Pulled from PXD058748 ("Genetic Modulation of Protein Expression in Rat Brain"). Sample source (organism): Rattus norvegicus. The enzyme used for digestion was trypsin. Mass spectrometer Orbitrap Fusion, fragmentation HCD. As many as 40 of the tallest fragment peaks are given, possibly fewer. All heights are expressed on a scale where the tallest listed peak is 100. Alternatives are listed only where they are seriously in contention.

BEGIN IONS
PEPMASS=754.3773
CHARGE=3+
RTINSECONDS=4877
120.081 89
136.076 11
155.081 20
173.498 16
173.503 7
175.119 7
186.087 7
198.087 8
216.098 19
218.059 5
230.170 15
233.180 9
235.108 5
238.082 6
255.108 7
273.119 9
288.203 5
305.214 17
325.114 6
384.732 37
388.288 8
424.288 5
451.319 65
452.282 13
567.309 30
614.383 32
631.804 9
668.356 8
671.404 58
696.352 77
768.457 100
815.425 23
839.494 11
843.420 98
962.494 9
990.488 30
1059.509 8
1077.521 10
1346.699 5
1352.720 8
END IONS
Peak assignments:
768.457 y4
843.420 b4
120.081 immonium F
696.352 b3
451.319 y1
671.404 y3
384.732 y4^2
614.383 y2
567.309 b2
990.488 b5
815.425 a4
155.081 int(PG)
216.098 int(SQ)
305.214 intact tag
452.282 b1
839.494 y5
136.076 immonium Y
1077.521 b6
273.119 int(SQG)
962.494 a5
668.356 a3
1059.509 b6-18
198.087 int(SQ-18)
186.087 int(QG)
255.108 int(SQG-18)
235.108 int(FS)
218.059 int(GC[Carbamidomethyl])
424.288 a1
First choice: [TMTpro]-FDEFFSQGC[Carbamidomethyl]APGYK[TMTpro] 99%
Mods: a TMTpro tag on the N-terminus, carbamidomethylation on C9 and a TMTpro tag on K14 | Formula: C92[13C]14H151N19[15N]4O29S | Share of listed intensity explained: 89% | Observed mass: 2260.110 Da